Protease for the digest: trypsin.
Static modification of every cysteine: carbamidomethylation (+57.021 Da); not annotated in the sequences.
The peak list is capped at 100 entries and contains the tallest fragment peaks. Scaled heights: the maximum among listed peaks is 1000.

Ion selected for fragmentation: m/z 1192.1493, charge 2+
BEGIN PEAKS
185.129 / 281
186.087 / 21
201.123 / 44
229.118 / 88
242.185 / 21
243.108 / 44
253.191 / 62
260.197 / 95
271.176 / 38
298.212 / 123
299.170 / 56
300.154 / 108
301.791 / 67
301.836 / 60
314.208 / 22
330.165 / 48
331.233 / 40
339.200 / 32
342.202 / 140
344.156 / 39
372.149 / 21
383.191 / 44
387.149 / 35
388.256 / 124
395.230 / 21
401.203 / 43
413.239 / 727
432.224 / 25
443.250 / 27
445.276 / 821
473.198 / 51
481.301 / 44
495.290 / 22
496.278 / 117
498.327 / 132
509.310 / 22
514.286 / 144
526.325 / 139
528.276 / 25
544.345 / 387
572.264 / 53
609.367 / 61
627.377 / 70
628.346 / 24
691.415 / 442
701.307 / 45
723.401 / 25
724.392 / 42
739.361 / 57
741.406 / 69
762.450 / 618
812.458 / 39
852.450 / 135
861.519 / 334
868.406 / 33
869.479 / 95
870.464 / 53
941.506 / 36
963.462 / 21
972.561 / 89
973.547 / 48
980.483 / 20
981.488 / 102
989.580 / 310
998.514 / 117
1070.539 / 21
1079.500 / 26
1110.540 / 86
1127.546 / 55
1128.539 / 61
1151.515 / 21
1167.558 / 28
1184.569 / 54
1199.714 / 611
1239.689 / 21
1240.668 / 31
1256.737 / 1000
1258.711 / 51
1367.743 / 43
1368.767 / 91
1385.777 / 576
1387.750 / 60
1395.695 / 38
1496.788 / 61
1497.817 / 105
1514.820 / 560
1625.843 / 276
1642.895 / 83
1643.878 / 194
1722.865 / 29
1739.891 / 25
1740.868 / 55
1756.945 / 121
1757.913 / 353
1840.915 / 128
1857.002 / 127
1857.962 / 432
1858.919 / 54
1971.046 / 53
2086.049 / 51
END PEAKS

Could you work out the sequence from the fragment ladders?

In neutral form, the 2+ precursor at m/z 1192.1493 has a mass of 2382.284 Da.

y series, C-terminal residue first, counted from water plus a proton (19.018):
y2 260.197: +241.179 = maybe K + L/I; order not shown
y3 331.233: +71.036 = A
y4 388.256: +57.023 = G
y5 445.276: +57.020 = G
y6 544.345: +99.069 = V
y7 691.415: +147.070 = F
y8 762.450: +71.035 = A
y9 861.519: +99.069 = V
y10 989.580: +128.061 = Q
y12 1199.714: +210.134 = maybe L/I + P; order not shown
y13 1256.737: +57.023 = G
y14 1385.777: +129.040 = E
y15 1514.820: +129.043 = E
y16 1642.895: +128.075 = Q
y17 1756.945: +114.050 = N
From: last y ion; to: whole peptide (MH+); difference: 626.35 = a gap of unknown composition

The b ladder begins at 1.007 (a proton) and is read from the N-terminus:
b2 185.129: +184.122 = maybe A + L/I; order not shown
b3 298.212: +113.083 = L/I
b4 413.239: +115.027 = D
b5 526.325: +113.086 = L/I
b6 627.377: +101.052 = T
b7 741.406: +114.029 = N
b8 869.479: +128.073 = Q
b9 998.514: +129.035 = E
b10 1127.546: +129.032 = E
b11 1184.569: +57.023 = G

What the steps support is {184.122}LDLTNQEEG{210.134}QVAFVGGA{241.179}; they leave the rest open. Mass does not tell L from I, so L stands for either.

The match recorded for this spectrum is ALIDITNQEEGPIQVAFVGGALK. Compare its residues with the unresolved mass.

The gap of 184.122 is AL, calculated 184.121.
The gap of 210.134 is PI, calculated 210.137.
The gap of 241.179 is LK, calculated 241.179.
Whole peptide: calculated 2382.279 Da, measured 2382.284.

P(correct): 0.99
Ions assigned: 185.13 (b2); 186.09 (internal GGA); 201.12 (internal ID-CO); 229.12 (internal ID); 242.19 (y2-H2O); 243.11 (internal NQ); 260.20 (y2); 298.21 (b3); 299.17 (internal QVA); 314.21 (y3-NH3); 330.17 (internal DIT); 331.23 (y3); 339.20 (internal PIQ); 342.20 (internal LID); 344.16 (internal TNQ); 372.15 (internal NQE); 387.15 (internal QEE); 388.26 (y4); 395.23 (b4-H2O); 413.24 (b4); 443.25 (internal IDIT); 445.28 (y5); 473.20 (internal TNQE); 498.33 (a5); 509.31 (internal PIQVA); 526.33 (b5); 544.35 (y6); 609.37 (b6-H2O); 627.38 (b6); 691.42 (y7); 723.40 (b7-H2O); 724.39 (b7-NH3); 741.41 (b7); 762.45 (y8); 852.45 (b8-NH3); 861.52 (y9); 869.48 (b8); 972.56 (y10-NH3); 981.49 (b9-NH3); 989.58 (y10); 998.51 (b9); 1110.54 (b10-NH3); 1127.55 (b10); 1167.56 (b11-NH3); 1184.57 (b11); 1199.71 (y12); 1256.74 (y13); 1368.77 (y14-NH3); 1385.78 (y14); 1514.82 (y15); 1625.84 (y16-NH3); 1642.90 (y16); 1739.89 (y17-NH3); 1756.95 (y17); 1857.96 (y18); 1971.05 (y19)